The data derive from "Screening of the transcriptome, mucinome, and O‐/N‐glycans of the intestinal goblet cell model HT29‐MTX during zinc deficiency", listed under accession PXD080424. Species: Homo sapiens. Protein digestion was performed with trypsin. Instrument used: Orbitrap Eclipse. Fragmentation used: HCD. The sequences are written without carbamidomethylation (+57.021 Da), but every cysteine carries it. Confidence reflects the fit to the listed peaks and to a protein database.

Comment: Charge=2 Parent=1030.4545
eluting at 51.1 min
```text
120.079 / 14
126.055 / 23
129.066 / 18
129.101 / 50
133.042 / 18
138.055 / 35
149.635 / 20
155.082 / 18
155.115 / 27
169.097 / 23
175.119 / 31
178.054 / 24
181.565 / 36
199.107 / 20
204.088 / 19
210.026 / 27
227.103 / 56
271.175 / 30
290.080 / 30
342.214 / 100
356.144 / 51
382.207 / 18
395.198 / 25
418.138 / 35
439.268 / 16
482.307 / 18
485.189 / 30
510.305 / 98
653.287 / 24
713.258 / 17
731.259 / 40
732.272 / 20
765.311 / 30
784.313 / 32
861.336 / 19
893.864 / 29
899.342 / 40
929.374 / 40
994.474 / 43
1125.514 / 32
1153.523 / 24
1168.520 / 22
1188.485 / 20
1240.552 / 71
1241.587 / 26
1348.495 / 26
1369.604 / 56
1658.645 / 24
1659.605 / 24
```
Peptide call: KAAAPAPEEEMDECEQALA (almost certain)
Modifications: only the fixed ones
Bond coverage: 12 of 18
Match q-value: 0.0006
Source protein: Elongation factor 1-gamma (EEF1G, P26641)
Observed mass: 2058.894 Da
Termini: one end was not made by the enzyme
Stretches of unproven order: K1-A3, P7-E10, L18-A19
Peak identities: 133.042 (imm C(cam)), 271.175 (b3), 342.214 (b4), 356.144 (internal PEE), 418.138 (internal CEQ), 439.268 (b5), 482.307 (a6), 485.189 (internal PEEE), 510.305 (b6), 765.311 (b14++), 893.864 (b16++), 929.374 (b17++), 994.474 (b10), 1125.514 (b11), 1240.552 (b12), 1369.604 (b13), 1658.645 (b15)